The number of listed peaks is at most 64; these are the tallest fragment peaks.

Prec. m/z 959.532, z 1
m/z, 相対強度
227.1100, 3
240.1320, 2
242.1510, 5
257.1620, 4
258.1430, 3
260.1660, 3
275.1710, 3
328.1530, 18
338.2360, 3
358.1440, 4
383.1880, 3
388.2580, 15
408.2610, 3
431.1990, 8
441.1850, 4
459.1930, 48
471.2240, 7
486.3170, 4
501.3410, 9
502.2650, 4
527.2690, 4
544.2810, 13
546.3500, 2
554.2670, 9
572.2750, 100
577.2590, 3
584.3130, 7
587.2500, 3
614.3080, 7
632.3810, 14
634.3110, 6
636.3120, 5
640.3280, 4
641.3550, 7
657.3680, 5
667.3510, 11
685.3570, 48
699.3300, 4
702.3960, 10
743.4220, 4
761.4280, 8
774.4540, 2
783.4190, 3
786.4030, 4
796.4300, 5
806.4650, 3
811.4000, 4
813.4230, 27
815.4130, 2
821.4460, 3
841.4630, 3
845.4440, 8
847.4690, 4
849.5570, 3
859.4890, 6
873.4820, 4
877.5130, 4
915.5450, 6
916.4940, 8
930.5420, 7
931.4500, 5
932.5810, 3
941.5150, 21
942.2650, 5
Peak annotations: 275.1710 is y2 +QK, 388.2580 is y3 +I, 501.3410 is y4 +I, 632.3810 is y5 +M, 761.4280 is y6 +E, 328.1530 is b3 +TPE, 459.1930 is b4 +M, 572.2750 is b5 +I, 685.3570 is b6 +I, 813.4230 is b7 +Q, 257.1620 is y2-H2O, 743.4220 is y6-H2O, 841.4630 is y7-NH3, 441.1850 is b4-H2O, 554.2670 is b5-H2O, 667.3510 is b6-H2O, 431.1990 is a4, 544.2810 is a5, 657.3680 is a6, 941.5150 is prec-H2O, 242.1510 is internal-IQ, 358.1440 is internal-PEM, 471.2240 is internal-PEMI, 584.3130 is internal-PEMII
Likeliest peptide: TPEMIIQK, probability 99%
Modified residues: none
Theoretical neutral mass: 958.5158 Da
Share of listed intensity explained: 70%
From protein: Neuroblast differentiation-associated protein AHNAK (AHNAK, Q09666)
Location: 490-497
Species: Homo sapiens
Neutral mass: 958.525 Da
Order taken from the database: T1-P2

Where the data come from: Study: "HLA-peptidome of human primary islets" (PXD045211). This one is from Homo sapiens. Recorded for this sample: material: pancreatic islets; clinical group: non-diabetic donor; treatment: none (untreated); extract: HLA class I-bound peptides (W6/32 immunoprecipitation). Measurement was carried out with no protease digestion. Data were collected on timsTOF SCP.